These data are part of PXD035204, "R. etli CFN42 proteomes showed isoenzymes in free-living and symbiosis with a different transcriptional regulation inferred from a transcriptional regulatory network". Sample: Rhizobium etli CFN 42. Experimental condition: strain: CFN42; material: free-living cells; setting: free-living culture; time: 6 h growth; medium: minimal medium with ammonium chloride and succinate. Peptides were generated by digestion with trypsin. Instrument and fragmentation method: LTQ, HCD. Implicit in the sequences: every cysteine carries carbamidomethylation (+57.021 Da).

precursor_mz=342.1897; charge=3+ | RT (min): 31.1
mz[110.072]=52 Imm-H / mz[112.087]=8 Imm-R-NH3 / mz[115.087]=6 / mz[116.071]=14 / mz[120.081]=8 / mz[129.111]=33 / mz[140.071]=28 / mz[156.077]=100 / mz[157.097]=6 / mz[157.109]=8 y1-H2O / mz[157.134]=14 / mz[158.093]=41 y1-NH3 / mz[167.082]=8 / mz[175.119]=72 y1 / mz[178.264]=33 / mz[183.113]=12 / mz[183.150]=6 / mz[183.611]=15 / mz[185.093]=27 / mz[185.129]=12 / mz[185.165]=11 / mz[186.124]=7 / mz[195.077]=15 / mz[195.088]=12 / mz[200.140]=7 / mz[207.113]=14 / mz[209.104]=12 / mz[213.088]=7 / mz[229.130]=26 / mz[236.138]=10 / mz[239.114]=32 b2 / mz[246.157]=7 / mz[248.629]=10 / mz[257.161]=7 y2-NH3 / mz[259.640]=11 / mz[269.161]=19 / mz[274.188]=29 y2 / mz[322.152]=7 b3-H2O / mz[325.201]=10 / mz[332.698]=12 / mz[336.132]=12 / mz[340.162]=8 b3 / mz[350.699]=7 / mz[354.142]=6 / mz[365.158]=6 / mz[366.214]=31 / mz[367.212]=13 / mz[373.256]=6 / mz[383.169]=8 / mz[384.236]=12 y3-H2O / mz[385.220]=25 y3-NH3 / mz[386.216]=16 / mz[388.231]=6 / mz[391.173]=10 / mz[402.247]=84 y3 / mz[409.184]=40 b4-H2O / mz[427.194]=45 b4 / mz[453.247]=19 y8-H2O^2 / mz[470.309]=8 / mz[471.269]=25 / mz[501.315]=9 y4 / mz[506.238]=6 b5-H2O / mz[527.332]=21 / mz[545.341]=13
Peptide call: THTSPVQVR (prob. 0.99)
PTMs: none
Chemical formula: C43H73N15O14
Calculated monoisotopic mass: 1023.5461 Da
Error: +1.1 ppm
Explained intensity: 42%
Bonds covered: 7 of 8
Species: Rhizobium etli
Measured neutral mass: 1023.547 Da